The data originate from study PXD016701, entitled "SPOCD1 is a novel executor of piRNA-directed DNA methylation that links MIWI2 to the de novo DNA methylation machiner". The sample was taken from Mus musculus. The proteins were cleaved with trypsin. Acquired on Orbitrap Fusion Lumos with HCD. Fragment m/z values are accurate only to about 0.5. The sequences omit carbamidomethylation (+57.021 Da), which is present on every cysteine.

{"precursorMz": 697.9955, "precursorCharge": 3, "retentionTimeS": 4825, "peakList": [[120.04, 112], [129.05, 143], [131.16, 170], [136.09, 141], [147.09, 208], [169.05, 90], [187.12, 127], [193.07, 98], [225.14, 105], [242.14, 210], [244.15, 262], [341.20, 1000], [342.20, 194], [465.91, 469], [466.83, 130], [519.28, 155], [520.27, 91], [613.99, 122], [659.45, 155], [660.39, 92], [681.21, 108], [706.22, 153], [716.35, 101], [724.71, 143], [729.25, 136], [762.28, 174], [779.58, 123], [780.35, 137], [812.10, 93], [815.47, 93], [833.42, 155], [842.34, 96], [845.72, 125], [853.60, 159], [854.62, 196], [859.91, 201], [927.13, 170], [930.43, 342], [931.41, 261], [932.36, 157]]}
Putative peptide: KDEPMDM[+15.9949]SVIPAGGEPFQK (confidence 85%); else KDEPM[+15.9949]DMSVIPAGGEPFQK (confidence 10%)
The peaks do not settle the modification site.
Mods: oxidation on M7 | Elemental formula: C90H142N22O31S2 | Calculated monoisotopic mass: 2090.9653 Da | Backbone bonds with an ion: 9 of 18 | From protein: Uncharacterized protein (Trp53bp1, Q3UG49) | Organism: Mus musculus | Measured neutral mass: 2090.965 Da | Residues the ladder does not order: K1-D2, M5-D6, M7-I10, G13-E15, P16-Q18
Peak assignments for the first candidate:
  147.09 y1
  519.28 y4
  762.28 y7
  833.42 y8
  930.43 y9
  465.91 y9(2+)
  812.10 y15(2+)
  244.15 b2
  187.12 b3(2+)
  716.35 b6
  129.05 y1-18
  120.04 imm. F
  931.41 y9 isotope